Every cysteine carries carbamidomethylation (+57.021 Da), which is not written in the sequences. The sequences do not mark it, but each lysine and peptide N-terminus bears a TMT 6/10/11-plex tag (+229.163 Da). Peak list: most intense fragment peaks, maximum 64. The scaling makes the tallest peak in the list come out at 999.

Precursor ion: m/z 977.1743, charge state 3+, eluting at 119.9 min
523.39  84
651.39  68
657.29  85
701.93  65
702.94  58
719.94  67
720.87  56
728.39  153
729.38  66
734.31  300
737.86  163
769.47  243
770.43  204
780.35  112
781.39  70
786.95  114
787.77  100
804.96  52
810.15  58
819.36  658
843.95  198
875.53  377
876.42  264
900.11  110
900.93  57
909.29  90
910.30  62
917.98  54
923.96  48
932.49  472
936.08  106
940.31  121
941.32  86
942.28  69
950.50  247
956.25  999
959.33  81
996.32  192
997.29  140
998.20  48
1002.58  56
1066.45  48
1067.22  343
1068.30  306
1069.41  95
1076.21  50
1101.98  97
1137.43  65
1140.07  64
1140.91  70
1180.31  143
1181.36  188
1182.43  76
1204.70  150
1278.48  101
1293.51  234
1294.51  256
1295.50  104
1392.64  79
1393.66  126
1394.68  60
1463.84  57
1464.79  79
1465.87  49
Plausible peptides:
1) DLAQAPDM(ox)QGGHAVLIASEEQFK, probability 0.99
Modified residues: oxidation on M8 | Calculated mass: 2928.5057 Da | Error: -1.6 ppm | Cleavages seen: 13 of 22 | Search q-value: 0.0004 | Organism: Homo sapiens | Order not fixed by the main ion series: D1-Q4, P6-D7, M8-H12, F22-K23
Ions assigned: b14++ = 819.36, b15++ = 875.53, y7 = 1067.22, b12++ = 734.31, b13++ = 769.47, y9 = 1293.51, y6 = 996.32, b5 = 728.39, y8 = 1180.31, y6 iso1 = 997.29, b7 = 940.31, y4 = 780.35, y18++ = 1101.98, y5 = 909.29, b7 iso1 = 941.32, b4 = 657.29, y2 = 523.39, y10 = 1392.64, y4 iso1 = 781.39, y3 = 651.39, b5 iso1 = 729.38, b20++ = 1140.07, y5 iso1 = 910.30, y11 = 1463.84, b19-H2O++ = 1066.45

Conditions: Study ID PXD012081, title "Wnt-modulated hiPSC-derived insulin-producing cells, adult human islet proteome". The sample derives from Homo sapiens. Conditions of this sample: run type: fraction series; material: hiPSC-derived pancreatic endocrine cells and adult pancreatic islets (mixed in TMT pool); extract: basic pH reversed-phase peptide fraction. The protein sample was treated with trypsin for digestion. Instrument: Orbitrap Fusion (fragmentation by CID). Low-resolution MS/MS; allow 0.5 m/z on fragment masses.